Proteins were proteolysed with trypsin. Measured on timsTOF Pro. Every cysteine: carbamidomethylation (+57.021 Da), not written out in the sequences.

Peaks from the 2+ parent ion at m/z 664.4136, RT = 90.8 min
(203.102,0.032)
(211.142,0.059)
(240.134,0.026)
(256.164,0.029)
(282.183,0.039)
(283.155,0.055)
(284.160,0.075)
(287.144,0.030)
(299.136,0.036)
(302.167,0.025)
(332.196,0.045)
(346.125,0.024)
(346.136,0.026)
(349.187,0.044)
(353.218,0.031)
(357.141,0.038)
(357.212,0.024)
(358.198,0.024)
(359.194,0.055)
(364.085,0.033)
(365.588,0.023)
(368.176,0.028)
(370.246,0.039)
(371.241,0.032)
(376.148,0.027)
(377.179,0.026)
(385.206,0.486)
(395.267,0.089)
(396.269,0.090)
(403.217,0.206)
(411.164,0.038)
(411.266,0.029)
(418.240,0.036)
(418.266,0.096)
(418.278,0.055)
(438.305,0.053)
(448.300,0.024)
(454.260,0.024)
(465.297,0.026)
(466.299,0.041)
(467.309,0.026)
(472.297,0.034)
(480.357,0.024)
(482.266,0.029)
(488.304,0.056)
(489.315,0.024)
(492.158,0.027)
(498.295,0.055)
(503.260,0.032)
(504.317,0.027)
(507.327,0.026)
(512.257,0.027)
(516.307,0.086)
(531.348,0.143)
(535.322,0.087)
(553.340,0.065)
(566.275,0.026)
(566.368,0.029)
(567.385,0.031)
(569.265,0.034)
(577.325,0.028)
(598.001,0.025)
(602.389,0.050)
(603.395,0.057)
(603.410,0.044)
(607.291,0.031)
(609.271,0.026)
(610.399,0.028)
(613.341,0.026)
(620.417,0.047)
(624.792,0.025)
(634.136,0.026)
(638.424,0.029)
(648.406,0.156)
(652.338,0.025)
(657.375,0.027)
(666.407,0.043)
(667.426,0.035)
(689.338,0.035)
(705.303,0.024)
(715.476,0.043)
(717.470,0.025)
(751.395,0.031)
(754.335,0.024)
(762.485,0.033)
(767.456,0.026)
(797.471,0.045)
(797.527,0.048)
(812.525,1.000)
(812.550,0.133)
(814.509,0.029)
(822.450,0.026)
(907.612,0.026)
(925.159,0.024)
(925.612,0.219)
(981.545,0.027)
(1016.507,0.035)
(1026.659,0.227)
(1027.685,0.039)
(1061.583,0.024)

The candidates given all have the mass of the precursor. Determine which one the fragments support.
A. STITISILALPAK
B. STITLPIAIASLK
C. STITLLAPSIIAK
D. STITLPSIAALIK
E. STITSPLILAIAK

Candidate B, STITLPIAIASLK. Looking at matched b and y ions, we get 6 for A, 11 for B, 8 for C, 7 for D and 4 for E.

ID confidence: secure
Annotation: y8 at 812.53; b4-H2O at 385.21; y10 at 1026.66; y9 at 925.61; b4 at 403.22; y5 at 531.35; y4 at 418.27; LPIA internal at 395.27; b5 at 516.31; b3-H2O at 284.16; LP internal at 211.14; b5-H2O at 498.30; y6 at 602.39; b8 at 797.47; y7 at 715.48; PIAIA internal at 466.30; PIA internal at 282.18; AIA internal at 256.16; y9-H2O at 907.61; b3 at 302.17